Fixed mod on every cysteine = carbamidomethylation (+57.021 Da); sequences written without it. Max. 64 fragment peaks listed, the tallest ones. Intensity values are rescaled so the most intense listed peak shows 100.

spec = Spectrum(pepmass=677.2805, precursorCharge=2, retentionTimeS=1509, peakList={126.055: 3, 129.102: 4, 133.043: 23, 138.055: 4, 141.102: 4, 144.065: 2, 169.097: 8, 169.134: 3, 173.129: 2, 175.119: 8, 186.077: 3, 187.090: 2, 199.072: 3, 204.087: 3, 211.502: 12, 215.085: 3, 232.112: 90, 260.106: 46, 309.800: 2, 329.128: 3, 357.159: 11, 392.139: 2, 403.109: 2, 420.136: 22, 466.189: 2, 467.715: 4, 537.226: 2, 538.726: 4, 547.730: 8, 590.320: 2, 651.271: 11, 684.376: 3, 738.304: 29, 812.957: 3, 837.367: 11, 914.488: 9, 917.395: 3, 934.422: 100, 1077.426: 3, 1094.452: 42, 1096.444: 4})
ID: CVCPVSNAMCR
Confidence: high
Molecular formula: C51H88N18O17S4; Theoretical neutral mass: 1352.5458 Da; Share of listed intensity explained: 83%; Backbone bonds with an ion: 8 of 10; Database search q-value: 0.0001; Order not fixed by the main ion series: C1-V2, M9-C10
Fragment assignments: 175.119 y1; 466.189 y3; 537.226 y4; 651.271 y5; 738.304 y6; 837.367 y7; 934.422 y8; 467.715 y8++; 1094.452 y9; 547.730 y9++; 260.106 b2; 420.136 b3; 917.395 y8-NH3; 1077.426 y9-NH3; 538.726 y9-H2O++; 133.043 a1; 232.112 a2; 392.139 a3; 357.159 int(VCP)

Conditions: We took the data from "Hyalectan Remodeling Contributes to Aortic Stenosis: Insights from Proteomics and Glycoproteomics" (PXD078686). Species of origin: Homo sapiens. Sample details: material: aortic valve leaflet; extract: 4 M guanidine hydrochloride extract (core matrisome), deglycosylated. Digestion enzyme: trypsin. Setup: Q Exactive HF, HCD.